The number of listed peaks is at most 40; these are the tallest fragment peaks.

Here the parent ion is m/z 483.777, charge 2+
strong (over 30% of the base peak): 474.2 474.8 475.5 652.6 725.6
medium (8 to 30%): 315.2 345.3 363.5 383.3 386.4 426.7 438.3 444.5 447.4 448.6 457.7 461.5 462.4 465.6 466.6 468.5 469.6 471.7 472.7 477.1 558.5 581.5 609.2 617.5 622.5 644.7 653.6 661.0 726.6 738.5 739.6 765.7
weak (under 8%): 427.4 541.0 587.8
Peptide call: NSLAVHGLR
Probability: 98%
Modifications: none
Elemental formula: C41H71N15O12
Calculated mass: 965.5407 Da
Share of listed intensity explained: 25%
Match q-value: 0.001
From protein: Uncharacterized protein (SELMODRAFT_271297, D8S4I7)
Position in protein: 132-140
Taxon: Selaginella moellendorffii
Precursor neutral mass: 965.539 Da
Stretches of unproven order: N1-S2, V5-H6, G7-R9
Interpreted peaks:
b3 315.2
y3 345.3
b4 386.4
precursor-H2O^2 474.8
y5 581.5
b6 622.5
y6 652.6
y6 M+1 653.6
y7 765.7

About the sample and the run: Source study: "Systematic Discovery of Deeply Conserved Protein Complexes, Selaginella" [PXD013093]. The biological material was derived from Selaginella moellendorffii. The sample: run type: fraction series; material: green tissue; extract: native protein extract, size exclusion chromatography; fraction: SEC fraction 20. Proteolytic enzyme: trypsin. Spectra from Orbitrap Fusion Lumos. Expect fragment mass errors of up to 0.5 m/z.